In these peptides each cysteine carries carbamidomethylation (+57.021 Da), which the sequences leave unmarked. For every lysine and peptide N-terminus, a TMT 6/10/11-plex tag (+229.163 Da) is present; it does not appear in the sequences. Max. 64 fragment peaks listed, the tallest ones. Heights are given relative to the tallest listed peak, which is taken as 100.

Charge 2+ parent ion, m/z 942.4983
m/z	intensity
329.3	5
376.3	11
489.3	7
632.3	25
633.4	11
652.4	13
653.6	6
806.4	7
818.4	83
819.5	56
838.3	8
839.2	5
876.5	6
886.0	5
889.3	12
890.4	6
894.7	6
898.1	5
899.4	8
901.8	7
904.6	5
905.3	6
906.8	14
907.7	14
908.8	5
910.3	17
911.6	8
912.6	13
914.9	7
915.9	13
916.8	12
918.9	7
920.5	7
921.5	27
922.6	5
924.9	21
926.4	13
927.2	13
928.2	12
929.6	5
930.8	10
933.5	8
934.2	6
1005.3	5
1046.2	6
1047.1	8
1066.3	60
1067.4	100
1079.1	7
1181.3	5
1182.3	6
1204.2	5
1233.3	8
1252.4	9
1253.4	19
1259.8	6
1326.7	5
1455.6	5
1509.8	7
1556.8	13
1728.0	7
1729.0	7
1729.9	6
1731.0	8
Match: VTSDADPMWYLK (prob. 90%)
PTMs: only the fixed ones
Molecular formula: C81[13C]8H136N16[15N]2O24S
Theoretical neutral mass: 1882.9905 Da
Error: -4.5 ppm
Matched intensity: 34%
Protein match: DNA-directed RNA polymerase III subunit RPC2 (POLR3B, Q9NW08)
Protein's organism: Homo sapiens
Peaks accounted for:
- 818.4: b6
- 1066.3: y6
- 819.5: b6 13C
- 632.3: b4
- 652.4: y3
- 376.3: y1
- 633.4: b4 13C
- 1252.4: y8
- 933.5: precursor-H2O^2
- 653.6: y3 13C
- 329.3: b1

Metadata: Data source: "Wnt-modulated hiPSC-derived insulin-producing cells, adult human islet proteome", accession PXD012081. Sample source (organism): Homo sapiens. Sample conditions: run type: fraction series; material: hiPSC-derived pancreatic endocrine cells and adult pancreatic islets (mixed in TMT pool); extract: basic pH reversed-phase peptide fraction. Digestion was done with trypsin. Instrument: Orbitrap Fusion (fragmentation by CID). Fragment tolerance: 0.5 m/z.